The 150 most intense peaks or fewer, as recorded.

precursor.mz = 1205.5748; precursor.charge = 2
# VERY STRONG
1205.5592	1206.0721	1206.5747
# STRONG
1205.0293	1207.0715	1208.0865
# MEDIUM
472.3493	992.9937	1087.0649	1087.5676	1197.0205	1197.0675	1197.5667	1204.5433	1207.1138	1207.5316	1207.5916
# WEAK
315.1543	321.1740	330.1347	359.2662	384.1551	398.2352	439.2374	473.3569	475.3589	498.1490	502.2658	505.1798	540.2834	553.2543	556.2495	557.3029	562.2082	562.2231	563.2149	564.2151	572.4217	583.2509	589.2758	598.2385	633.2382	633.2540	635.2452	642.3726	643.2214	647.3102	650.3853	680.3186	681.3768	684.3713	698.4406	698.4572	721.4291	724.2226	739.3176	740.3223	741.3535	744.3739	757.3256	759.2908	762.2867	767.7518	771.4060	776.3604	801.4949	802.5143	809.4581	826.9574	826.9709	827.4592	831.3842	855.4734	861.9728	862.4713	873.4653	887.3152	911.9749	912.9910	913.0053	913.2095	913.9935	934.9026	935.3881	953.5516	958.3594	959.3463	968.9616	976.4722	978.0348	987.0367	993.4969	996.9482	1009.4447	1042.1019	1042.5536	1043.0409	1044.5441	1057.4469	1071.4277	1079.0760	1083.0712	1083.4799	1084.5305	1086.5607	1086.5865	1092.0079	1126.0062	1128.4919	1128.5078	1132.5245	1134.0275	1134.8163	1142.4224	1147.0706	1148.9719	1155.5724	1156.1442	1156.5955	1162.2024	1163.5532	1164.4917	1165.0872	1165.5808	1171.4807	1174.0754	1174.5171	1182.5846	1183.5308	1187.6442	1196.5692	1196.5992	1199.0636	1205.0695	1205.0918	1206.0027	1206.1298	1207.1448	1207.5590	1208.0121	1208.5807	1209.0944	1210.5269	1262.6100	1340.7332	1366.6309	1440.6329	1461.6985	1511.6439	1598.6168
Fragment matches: 359.2662 y3, 472.3493 y4, 801.4949 y7, 861.9728 y16^2+, 1043.0409 y19^2+, 1086.5607 y20^2+, 887.3152 b8, 958.3594 b9, 1071.4277 b10, 1132.5245 b21^2+, 1196.5692 precursor-18^2+, 1197.0675 precursor-17^2+, 862.4713 y16^2+ M+1, 1087.0649 y20^2+ M+1, 1087.5676 y20^2+ M+2, 1197.5667 precursor-17^2+ M+1
Call: SC(triox)SNFTAQALNHGTETEVLLVK, long shot, 25%

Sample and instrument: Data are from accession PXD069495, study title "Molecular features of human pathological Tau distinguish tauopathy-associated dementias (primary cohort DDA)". The sample was obtained from Homo sapiens. Sample conditions: material: cerebral cortex; clinical group: chronic traumatic encephalopathy; extract: sarkosyl-insoluble fraction. Digested with trypsin. Which instrument? timsTOF Pro.